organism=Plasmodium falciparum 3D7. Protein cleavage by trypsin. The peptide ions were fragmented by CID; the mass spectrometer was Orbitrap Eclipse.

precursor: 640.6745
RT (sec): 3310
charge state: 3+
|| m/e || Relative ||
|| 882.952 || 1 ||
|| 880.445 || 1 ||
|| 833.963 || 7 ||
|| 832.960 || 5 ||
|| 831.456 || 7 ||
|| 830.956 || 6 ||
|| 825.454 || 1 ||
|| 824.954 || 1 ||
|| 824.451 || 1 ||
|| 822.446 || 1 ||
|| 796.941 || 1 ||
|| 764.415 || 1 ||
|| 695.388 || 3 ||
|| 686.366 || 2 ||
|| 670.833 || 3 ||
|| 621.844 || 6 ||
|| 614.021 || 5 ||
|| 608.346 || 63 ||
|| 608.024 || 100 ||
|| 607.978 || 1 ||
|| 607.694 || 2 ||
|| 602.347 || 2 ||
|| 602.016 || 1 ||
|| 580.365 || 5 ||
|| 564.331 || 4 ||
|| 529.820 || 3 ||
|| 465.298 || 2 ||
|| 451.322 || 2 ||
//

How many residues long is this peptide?
Its length is 10 residues.

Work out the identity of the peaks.
451.322 y1 | 580.365 y2 | 695.388 y3 | 465.298 b5++ | 529.820 b6++ | 670.833 b8++ | 764.415 y4-H3PO4 | 564.331 b7-H3PO4++ | 621.844 b8-H3PO4++ | 686.366 b9-H3PO4++ | 608.024 p-H3PO4+++

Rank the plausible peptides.
1) (+304.21)-RLNLQES(+79.97)DEK(+304.21) [99%]